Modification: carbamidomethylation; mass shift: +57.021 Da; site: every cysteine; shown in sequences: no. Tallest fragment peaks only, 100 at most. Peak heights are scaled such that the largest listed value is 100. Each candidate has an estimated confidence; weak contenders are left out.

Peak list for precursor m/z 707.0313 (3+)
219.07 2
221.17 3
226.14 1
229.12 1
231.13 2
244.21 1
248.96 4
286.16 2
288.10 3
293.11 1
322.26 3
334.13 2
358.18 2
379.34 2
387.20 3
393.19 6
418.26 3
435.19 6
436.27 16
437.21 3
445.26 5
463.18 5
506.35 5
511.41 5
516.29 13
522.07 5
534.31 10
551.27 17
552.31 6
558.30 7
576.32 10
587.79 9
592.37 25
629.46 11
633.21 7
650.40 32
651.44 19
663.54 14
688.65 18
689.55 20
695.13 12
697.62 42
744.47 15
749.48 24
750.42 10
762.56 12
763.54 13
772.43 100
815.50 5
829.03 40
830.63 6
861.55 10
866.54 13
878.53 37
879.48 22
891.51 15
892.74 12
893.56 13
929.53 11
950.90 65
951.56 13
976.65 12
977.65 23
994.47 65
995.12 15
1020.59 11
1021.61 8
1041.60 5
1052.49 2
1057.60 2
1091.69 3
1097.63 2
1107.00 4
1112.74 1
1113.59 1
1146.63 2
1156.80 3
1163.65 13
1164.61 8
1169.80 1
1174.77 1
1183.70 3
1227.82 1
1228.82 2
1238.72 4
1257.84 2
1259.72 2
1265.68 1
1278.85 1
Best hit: MSDEILQQFEAVK[+8.0142]DDK[+8.0142]AK[+8.0142] (99%)
Chemical formula: C72[13C]18H147N17[15N]6O32S | Theoretical neutral mass: 2118.0729 Da | Precursor error: -0.4 ppm | Backbone bonds with an ion: 8 of 17 | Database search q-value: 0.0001 | Taxon: Staphylococcus aureus | Measured neutral mass: 2118.072 Da | Order taken from the database: F9-K13, D14-K18
Fragment assignments:
772.43  y13^2+
950.90  y16^2+
994.47  y17^2+
829.03  y14^2+
592.37  y5
689.55  b6
663.54  y17^3+
893.56  y15^2+
763.54  y13-H2O^2+
576.32  b5
587.79  y10^2+
558.30  b5-H2O
463.18  b4
445.26  b4-H2O
334.13  b3
219.07  b2

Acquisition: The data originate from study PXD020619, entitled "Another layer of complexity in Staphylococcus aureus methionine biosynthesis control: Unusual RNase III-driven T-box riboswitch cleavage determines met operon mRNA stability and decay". The sample is from Staphylococcus aureus subsp. aureus str. Newman. Sample details: strain: Newman; material: cells; medium: chemically defined medium without methionine; treatment: methionine addition after methionine deprivation; dose: 10 mM methionine. The enzyme used for digestion was trypsin. The fragment scans are low resolution (about ±0.5 m/z).